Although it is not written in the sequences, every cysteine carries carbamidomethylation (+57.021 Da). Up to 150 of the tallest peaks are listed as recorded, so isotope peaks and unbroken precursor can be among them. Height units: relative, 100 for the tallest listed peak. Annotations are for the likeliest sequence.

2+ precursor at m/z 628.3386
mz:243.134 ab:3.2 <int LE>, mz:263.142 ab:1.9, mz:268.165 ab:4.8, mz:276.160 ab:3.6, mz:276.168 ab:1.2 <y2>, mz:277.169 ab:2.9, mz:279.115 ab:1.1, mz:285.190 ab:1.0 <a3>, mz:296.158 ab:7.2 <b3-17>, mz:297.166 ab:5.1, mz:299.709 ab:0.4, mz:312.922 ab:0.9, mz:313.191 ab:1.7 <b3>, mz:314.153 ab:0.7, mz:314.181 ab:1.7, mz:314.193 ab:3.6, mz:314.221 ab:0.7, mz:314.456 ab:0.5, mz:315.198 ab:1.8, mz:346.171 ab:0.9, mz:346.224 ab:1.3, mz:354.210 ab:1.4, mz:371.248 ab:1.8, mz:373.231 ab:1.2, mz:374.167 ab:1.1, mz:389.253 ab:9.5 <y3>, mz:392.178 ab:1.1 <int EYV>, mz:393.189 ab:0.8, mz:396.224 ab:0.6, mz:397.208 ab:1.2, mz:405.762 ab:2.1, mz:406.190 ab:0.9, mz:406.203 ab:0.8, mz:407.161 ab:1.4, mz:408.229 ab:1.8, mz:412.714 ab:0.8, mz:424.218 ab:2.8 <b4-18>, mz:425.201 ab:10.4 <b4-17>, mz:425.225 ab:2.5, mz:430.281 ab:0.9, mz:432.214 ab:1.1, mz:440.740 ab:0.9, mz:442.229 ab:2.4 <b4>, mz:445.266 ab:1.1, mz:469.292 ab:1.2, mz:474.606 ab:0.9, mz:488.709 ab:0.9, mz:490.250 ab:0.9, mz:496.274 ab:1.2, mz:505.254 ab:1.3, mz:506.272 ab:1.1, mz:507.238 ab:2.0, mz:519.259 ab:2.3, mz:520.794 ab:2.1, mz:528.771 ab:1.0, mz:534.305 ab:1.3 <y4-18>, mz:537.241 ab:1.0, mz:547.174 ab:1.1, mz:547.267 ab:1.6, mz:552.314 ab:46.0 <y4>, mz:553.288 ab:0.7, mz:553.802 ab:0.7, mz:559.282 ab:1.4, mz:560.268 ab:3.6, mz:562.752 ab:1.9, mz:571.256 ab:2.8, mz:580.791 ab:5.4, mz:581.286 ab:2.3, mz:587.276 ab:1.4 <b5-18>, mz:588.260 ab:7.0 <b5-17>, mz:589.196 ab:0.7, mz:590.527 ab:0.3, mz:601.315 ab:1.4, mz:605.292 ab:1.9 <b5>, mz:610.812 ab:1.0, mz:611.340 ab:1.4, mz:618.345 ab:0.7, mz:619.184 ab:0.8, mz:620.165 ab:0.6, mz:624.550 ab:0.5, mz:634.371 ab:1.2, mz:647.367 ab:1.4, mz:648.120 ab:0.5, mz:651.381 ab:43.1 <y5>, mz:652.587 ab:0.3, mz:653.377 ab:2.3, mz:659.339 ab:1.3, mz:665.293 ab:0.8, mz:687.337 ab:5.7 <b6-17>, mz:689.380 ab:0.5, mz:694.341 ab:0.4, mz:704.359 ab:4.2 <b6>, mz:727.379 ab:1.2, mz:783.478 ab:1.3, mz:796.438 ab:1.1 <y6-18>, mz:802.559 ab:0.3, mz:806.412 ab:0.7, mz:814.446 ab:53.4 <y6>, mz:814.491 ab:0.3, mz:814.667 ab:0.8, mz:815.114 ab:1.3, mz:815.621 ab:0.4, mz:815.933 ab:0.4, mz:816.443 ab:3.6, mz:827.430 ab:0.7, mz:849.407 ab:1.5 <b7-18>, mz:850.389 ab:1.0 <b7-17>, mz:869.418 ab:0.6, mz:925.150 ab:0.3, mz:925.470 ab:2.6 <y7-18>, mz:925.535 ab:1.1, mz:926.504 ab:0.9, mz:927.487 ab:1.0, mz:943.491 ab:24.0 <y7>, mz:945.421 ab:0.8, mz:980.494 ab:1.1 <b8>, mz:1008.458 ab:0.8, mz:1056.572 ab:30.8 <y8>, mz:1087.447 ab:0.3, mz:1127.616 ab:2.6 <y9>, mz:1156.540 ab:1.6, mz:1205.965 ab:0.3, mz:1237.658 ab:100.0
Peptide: QALEYVYLTR
Estimated probability: 0.99
Elemental formula: C58H90N14O17; Calculated monoisotopic mass: 1254.6608 Da; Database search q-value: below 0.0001; Taxon: Caulobacter vibrioides; Observed mass: 1254.663 Da; Order not shown by the fragments: T9-R10

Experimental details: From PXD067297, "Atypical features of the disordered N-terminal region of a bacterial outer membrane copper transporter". organism=Caulobacter vibrioides NA1000. Recorded for this sample: strain: NA1000; medium: PYE. Enzymatic digestion was performed using trypsin. Data were collected on timsTOF Pro.